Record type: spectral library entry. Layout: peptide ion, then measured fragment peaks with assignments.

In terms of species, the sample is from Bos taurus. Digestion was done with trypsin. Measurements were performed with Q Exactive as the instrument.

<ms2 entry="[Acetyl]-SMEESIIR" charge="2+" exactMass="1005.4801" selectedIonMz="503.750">
<mass_to_charge>102.056 104.054 106.049 110.072 120.082 126.092 129.103 130.051 136.076 147.114 152.108 156.114 158.093 167.082 173.129 175.120 185.166 188.075 191.086 195.114 199.182 201.124 202.677 213.088 215.086 233.097 241.083 243.081 244.065 244.167 248.166 259.094 261.092 271.178 288.204 289.193 299.063 302.313 328.115 330.167 333.219 372.124 390.134 395.194 401.289 418.272 433.206 441.200 462.961 479.738 488.321 491.312 491.647 494.268 494.744 519.178 546.290 588.199 599.354 617.364 710.385 728.396 746.407 877.448</mass_to_charge>
<y>8 100 2 4 3 4 5 5 8 2 2 2 3 3 3 33 2 6 3 2 3 4 2 2 6 22 4 41 3 3 4 7 45 7 24 3 2 3 3 2 5 3 15 2 12 10 3 3 3 3 62 4 2 4 3 2 2 3 9 98 4 24 98 11</y>
<annotation>"a1" "imm. M" "" "" "" "" "" "b1" "" "" "" "" "y1-NH3" "" "internal-SI-CO" "y1" "" "" "" "" "" "internal-SI" "" "" "" "a2" "internal-EE-H2O" "b2-H2O" "" "" "" "internal-EE" "b2" "y2-NH3" "y2" "" "" "" "" "internal-ESI" "" "b3-H2O" "b3" "" "y3" "" "" "" "" "" "y4" "" "" "" "precursor-H2O++" "b4" "" "b5-H2O" "y5-H2O" "y5" "" "y6-H2O" "y6" "y7"</annotation>
</ms2>
Match confidence: 99%

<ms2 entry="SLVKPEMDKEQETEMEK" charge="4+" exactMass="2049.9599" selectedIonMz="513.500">
<mass_to_charge>101.072 110.072 120.082 128.108 129.103 130.087 136.076 147.114 153.078 172.072 173.129 175.120 181.073 185.166 199.109 199.181 201.124 203.316 227.104 227.176 228.172 235.120 249.099 276.157 288.204 302.315 343.202 369.736 407.197 423.237 424.159 424.760 425.250 428.256 473.172 482.761 491.280 491.764 502.337 504.269 504.754 523.228 541.903 584.601 601.267 601.344 601.405 608.327 637.288 699.303 709.377 738.465 748.412 763.824 766.330 780.392 798.432 803.345 812.350 845.466 856.443 894.390 1023.433 1397.599</mass_to_charge>
<y>5 24 4 4 100 4 5 10 14 4 93 7 15 3 4 6 15 3 8 3 10 4 3 5 3 4 3 8 5 8 7 6 5 4 5 11 10 8 16 4 4 3 8 5 3 5 17 4 5 5 3 8 6 3 3 3 7 6 53 36 7 4 6 3</y>
<annotation>"imm. Q" "" "" "" "y1-H2O" "y1-NH3" "" "y1" "" "" "a2" "" "" "" "" "" "b2" "" "" "" "" "" "" "y2" "" "" "" "" "y3" "" "" "" "" "" "internal-PEMD" "" "" "" "" "" "" "" "y13+++" "y14+++" "internal-PEMDK" "" "" "" "y5" "y11++" "" "" "" "y12++" "y6" "" "" "y13-H2O++" "y13++" "" "" "y7" "y8" "y11"</annotation>
</ms2>
Match confidence: 99%